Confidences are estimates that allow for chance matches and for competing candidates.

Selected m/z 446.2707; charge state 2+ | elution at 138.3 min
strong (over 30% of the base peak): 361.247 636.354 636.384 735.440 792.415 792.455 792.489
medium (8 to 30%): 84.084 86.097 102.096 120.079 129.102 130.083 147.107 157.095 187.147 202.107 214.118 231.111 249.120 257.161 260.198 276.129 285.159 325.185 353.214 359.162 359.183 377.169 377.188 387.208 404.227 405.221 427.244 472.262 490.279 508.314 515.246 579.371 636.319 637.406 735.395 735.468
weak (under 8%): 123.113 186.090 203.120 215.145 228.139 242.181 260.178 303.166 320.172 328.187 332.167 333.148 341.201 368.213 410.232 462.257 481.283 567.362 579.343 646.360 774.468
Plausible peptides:
1. VGVGAFTLK (confidence 99%)
Mods: none
Molecular formula: C42H70N10O11
Precursor neutral mass: 890.527 Da
What each peak is: 147.107 (y1), 260.198 (y2), 361.247 (y3), 508.314 (y4), 579.343 (y5), 636.384 (y6), 735.440 (y7), 368.213 (y7++), 792.455 (y8), 157.095 (b2), 130.083 (y1-NH3), 242.181 (y2-H2O), 774.468 (y8-H2O), 129.102 (a2), 214.118 (internal GVG), 231.111 (internal FT-H2O), 249.120 (internal FT), 276.129 (internal GAF), 285.159 (internal GVGA), 86.097 (immonium L/I), 120.079 (immonium F)

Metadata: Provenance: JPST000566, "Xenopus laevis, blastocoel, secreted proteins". The sample is from Xenopus laevis. Protein cleavage by trypsin.